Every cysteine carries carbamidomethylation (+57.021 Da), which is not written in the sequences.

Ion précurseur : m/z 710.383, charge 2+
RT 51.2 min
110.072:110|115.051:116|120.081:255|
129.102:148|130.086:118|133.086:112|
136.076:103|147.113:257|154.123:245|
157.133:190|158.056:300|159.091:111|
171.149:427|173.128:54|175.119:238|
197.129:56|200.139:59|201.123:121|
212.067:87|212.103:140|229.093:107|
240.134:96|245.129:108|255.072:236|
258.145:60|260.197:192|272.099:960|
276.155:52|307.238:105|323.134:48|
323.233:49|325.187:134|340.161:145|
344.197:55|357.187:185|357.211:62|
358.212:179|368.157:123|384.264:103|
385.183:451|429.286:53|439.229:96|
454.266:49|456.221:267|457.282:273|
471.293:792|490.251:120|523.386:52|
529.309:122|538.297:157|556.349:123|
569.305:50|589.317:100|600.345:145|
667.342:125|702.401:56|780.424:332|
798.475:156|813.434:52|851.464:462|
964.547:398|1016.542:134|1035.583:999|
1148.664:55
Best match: [+43.0058]-NNIALALEVTYR
Match confidence: 85%
Competing matches: anything else, 15%
Mods: carbamylation on the N-terminus; Formula: C62H102N18O20; Calculated mass: 1418.7518 Da; Matched intensity: 48%; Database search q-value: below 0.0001; Source protein: ATP synthase peripheral stalk subunit b, mitochondrial (Atp5pb, Q9CQQ7); Order taken from the database: T10-Y11
Peak annotations: {"136.076": "immonium Y", "158.056": "b1", "173.128": "int(VT-CO)", "175.119": "y1", "201.123": "int(VT)", "255.072": "b2-NH3", "272.099": "b2", "357.187": "a3", "368.157": "b3-NH3", "385.183": "b3", "439.229": "y3", "456.221": "b4", "538.297": "y4", "569.305": "b5", "667.342": "y5", "780.424": "y6", "851.464": "y7", "964.547": "y8", "1035.583": "y9", "1148.664": "y10"}

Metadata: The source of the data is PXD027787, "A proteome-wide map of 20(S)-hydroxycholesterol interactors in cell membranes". The sample originates from Mus musculus. Biotinylated probe pulldowns from NIH3T3 cell lysates; on-bead reduction, alkylation and trypsin digestion; C18 stage-tip desalting; TMT6/TMT10 labelling or label-free; Orbitrap Eclipse with real-time search and Q Exactive HF. The protease used was trypsin. Fragmentation used: HCD.